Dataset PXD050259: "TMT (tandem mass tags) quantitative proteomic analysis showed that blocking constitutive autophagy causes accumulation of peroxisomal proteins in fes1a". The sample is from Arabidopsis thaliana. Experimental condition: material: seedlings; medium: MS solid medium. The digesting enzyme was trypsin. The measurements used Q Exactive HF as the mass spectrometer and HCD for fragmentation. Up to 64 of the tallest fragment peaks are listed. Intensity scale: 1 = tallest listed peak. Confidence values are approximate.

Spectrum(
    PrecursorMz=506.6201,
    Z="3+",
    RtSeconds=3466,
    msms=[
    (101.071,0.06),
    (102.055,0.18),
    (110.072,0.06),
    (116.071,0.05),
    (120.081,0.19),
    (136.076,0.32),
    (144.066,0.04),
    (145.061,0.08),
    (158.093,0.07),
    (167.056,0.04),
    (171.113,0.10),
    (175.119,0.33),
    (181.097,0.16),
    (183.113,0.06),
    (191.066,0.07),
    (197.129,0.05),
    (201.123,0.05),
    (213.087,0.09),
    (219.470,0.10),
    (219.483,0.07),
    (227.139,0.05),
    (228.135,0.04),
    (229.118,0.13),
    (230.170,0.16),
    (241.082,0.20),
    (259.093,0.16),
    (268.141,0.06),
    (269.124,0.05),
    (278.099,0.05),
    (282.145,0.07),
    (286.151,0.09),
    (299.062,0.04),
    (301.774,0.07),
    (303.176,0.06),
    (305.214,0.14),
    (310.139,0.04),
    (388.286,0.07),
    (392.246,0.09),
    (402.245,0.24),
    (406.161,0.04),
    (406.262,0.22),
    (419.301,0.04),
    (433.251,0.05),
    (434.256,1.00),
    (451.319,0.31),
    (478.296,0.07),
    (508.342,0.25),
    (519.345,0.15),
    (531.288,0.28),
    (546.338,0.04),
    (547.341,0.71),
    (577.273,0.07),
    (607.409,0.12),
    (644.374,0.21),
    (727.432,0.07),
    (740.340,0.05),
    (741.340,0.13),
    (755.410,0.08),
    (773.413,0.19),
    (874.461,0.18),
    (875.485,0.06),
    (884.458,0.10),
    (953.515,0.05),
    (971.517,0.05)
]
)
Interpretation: [TMTpro]-EIPTELEVQR (near certain)
Elemental formula: C60[13C]7H113N15[15N]2O22; Precursor error: -2.4 ppm; Cleavages seen: 9 of 9; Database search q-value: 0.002; Neutral mass: 1516.838 Da; Order not fixed by the main ion series: none
Assignments: immonium Q (101.071); immonium E (102.055); y1-NH3 (158.093); y1 (175.119); internal-EV-CO (201.123); internal-VQ (228.135); internal-EV (229.118); y2-NH3 (286.151); y2 (303.176); cleaved tag (305.214); y3 (402.245); a1 (406.262); b1 (434.256); a2 (519.345); y4 (531.288); b2 (547.341); y5 (644.374); b4-H2O (727.432); y6-H2O (755.410); y6 (773.413); y7 (874.461); y8 (971.517)